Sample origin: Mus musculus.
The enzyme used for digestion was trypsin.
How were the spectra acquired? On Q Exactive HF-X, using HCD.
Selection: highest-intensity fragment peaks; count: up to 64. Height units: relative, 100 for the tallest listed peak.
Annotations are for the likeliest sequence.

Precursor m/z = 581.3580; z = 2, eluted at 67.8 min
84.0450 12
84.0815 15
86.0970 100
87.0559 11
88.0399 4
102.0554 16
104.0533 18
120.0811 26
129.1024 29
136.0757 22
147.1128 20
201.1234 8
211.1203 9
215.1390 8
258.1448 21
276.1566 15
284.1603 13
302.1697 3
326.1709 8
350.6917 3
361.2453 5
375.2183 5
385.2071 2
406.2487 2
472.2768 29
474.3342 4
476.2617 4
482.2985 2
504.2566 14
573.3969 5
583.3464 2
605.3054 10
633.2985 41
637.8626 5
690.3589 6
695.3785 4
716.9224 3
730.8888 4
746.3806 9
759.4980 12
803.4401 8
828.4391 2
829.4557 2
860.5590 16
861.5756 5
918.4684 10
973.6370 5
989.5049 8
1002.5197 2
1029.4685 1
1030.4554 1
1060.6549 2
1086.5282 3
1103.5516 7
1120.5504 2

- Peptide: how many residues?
  The peptide has 11 residues.

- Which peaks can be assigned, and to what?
  147.1128 [y1 +K]; 361.2453 [y3 +TL]; 474.3342 [y4 +L]; 573.3969 [y5 +V]; 759.4980 [y7 +SV]; 860.5590 [y8 +T]; 973.6370 [y9 +L]; 1060.6549 [y10 +S]; 302.1697 [b3 +TSL]; 129.1024 [y1-H2O]; 284.1603 [b3-H2O]; 385.2071 [b4-H2O]; 84.0815 [Imm-K-NH3]; 86.0970 [Imm-L/I]

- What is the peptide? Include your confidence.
  TSLTSVVLTLK (very strong)
Likely interfering peptide: ARFEELNADLFRGTLDPVEK, 4+, precursor 580.80. Ions: 276.1566 [y2]; 472.2768 [y4]; 504.2566 [b4]; 633.2985 [b5]; 746.3806 [b6]